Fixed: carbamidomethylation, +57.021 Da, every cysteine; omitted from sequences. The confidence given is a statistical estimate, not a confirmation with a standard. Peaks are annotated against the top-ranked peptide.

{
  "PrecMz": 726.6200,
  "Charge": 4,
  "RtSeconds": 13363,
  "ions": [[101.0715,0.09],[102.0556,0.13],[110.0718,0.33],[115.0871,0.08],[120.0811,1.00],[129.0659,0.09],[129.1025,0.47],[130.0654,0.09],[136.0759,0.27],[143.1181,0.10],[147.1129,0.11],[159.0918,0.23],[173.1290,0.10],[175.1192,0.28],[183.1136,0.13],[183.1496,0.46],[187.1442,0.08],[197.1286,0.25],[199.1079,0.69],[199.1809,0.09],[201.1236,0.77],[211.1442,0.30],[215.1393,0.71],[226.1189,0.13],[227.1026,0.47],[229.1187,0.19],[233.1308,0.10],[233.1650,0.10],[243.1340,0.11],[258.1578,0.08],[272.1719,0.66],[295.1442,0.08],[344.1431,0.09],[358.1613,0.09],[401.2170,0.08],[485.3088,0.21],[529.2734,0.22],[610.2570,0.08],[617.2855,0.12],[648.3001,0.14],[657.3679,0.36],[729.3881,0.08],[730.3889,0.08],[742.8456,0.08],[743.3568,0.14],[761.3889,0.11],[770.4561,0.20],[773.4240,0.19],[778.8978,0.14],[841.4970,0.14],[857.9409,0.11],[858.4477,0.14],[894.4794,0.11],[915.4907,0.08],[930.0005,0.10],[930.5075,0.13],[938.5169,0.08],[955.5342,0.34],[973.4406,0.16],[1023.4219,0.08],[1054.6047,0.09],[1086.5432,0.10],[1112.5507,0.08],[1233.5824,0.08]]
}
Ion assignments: y1 (175.1192) | y2 (272.1719) | y3 (401.2170) | y4 (529.2734) | y5 (657.3679) | y6 (770.4561) | y7 (841.4970) | y8 (955.5342) | y9 (1054.6047) | y14++ (857.9409) | y18++ (1112.5507) | b2 (243.1340) | y8-NH3 (938.5169) | a1 (102.0556) | a2 (215.1393) | imm. Q (101.0715) | imm. H (110.0718) | imm. F (120.0811) | y14++ isotope (858.4477)
Putative peptide: ELPEPLFTFNHFNDFVNAIKQEPR at M+1
Estimated probability: 90%
Mods: none | Chemical formula: C135H196N34O38 | Source protein: Rho GTPase-activating protein 12 (ARHGAP12, Q8IWW6) | Position in protein: 736-759

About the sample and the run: The sample under study is from Homo sapiens. Sample conditions: material: primary fibroblasts; treatment: untreated control; extract: cytoplasmic fraction; method: LC-MS/MS data-dependent, Q Exactive, label-free. Enzymatic digestion was performed using trypsin. Precursors were fragmented using HCD.